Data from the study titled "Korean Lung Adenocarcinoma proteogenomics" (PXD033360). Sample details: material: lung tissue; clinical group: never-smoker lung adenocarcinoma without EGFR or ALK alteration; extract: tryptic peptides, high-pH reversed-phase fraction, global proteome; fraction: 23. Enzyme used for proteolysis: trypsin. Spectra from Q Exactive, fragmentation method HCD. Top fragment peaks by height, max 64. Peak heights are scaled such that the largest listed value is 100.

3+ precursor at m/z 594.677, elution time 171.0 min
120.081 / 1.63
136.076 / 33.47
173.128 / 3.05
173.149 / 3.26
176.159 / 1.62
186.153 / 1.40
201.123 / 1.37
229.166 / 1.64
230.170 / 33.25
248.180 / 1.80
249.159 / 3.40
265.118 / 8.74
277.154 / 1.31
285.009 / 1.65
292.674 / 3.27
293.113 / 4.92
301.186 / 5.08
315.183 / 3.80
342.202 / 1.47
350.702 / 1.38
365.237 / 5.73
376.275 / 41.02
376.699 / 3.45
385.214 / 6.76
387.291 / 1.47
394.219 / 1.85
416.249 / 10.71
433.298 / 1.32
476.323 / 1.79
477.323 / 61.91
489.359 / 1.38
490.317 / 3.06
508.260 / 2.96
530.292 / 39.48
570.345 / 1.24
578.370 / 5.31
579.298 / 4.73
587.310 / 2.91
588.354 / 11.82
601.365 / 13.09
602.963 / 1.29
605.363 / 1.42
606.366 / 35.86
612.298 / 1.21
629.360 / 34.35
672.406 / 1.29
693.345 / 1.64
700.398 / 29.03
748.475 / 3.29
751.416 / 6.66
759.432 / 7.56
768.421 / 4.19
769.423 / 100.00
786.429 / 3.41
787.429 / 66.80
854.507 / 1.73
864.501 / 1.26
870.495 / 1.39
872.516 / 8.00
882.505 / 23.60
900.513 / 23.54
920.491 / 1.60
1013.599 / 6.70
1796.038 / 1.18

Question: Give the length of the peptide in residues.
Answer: 11 residues long.

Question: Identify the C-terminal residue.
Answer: Lysine, symbol K.

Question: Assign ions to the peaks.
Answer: y4 769.423, b5 787.429, y2 477.323, y1 376.275, b2 530.292, y3 606.366, b3 629.360, imm(Y) 136.076, whole tag 230.170, b4 700.398, y5 882.505, b6 900.513, a3 601.365, y3-H2O 588.354, b1 416.249, internal YE-CO 265.118, a6 872.516, a5 759.432, y4^2+ 385.214, b7 1013.599, y4-H2O 751.416, internal YE 293.113, internal IY-CO 249.159, internal SL-CO 173.128, internal SL 201.123, internal IY 277.154, a4 672.406, y5-H2O 864.501

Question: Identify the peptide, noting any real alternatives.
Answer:
* [TMT6plex]-WNVASLIYETK[TMT6plex] 99%

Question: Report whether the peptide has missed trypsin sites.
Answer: No site was missed.